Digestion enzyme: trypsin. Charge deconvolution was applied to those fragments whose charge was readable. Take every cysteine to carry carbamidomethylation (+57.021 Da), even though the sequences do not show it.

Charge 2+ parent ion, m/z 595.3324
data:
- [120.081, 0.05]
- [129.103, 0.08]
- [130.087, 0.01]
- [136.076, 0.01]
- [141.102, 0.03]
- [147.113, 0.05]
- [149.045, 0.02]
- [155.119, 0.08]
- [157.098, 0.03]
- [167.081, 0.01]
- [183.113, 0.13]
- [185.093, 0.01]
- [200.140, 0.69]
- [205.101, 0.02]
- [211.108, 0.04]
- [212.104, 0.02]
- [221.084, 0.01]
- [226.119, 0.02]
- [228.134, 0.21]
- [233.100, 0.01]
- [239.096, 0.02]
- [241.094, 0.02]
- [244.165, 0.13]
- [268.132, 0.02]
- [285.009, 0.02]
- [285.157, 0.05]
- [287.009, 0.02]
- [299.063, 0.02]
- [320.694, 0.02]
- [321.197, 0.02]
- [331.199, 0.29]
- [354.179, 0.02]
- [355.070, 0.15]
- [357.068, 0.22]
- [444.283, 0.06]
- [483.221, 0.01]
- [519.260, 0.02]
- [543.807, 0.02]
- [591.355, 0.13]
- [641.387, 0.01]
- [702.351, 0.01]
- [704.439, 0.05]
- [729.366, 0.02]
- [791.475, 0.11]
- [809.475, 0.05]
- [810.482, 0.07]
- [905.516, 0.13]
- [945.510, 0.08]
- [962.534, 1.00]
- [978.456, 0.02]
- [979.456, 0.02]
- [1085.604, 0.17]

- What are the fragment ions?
  147.113  y1
244.165  y2
331.199  y3
444.283  y4
591.355  y5
704.439  y6
791.475  y7
905.516  y8
962.534  y9
228.134  b2
285.157  b3
129.103  y1-H2O
130.087  y1-NH3
945.510  y9-NH3
211.108  b2-NH3
268.132  b3-NH3
729.366  b7-NH3
200.140  a2
157.098  internal-SP-CO
167.081  internal-SP-H2O
185.093  internal-SP
120.081  immonium F

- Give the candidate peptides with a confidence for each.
  NLGNSLFISPK
Est. probability: 99%
Alternatives: none

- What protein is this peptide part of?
  Cytochrome b-c1 complex subunit 2, mitochondrial-like (LOC113496410, A0A7E5VSY1, Trichoplusia ni), residues 177 to 187.

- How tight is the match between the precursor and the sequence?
  Calculation gives m/z 595.3324, hence an error of 0.0 ppm.